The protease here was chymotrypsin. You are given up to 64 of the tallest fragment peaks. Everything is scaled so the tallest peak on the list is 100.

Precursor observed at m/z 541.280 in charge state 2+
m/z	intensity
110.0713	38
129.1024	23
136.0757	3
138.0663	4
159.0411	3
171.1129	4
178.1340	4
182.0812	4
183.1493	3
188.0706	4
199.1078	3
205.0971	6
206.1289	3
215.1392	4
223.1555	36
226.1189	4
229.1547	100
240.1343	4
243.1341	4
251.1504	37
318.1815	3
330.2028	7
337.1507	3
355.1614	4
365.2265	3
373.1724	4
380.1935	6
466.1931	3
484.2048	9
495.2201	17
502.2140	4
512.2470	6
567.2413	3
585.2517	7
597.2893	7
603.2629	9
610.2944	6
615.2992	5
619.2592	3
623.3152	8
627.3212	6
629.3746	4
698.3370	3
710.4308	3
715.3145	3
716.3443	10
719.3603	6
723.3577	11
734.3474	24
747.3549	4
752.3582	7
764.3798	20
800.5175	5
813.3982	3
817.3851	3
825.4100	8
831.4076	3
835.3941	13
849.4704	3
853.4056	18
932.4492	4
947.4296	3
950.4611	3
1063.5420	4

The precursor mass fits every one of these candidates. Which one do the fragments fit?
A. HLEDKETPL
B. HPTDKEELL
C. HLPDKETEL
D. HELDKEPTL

Which one? A, HLEDKETPL.

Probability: 99%
Annotated peaks: y2 (229.1547), y3 (330.2028), y7 (831.4076), b2 (251.1504), b3 (380.1935), b4 (495.2201), b5 (623.3152), b6 (752.3582), b7 (853.4056), b8 (950.4611), y7-H2O (813.3982), b6-H2O (734.3474), b7-H2O (835.3941), b8-H2O (932.4492), a2 (223.1555), a7 (825.4100), int TP-CO (171.1129), int TP (199.1078), int LE-CO (215.1392), int LE (243.1341), int EDK-H2O (355.1614), int EDK (373.1724), int EDKE (502.2140), imm(H) (110.0713)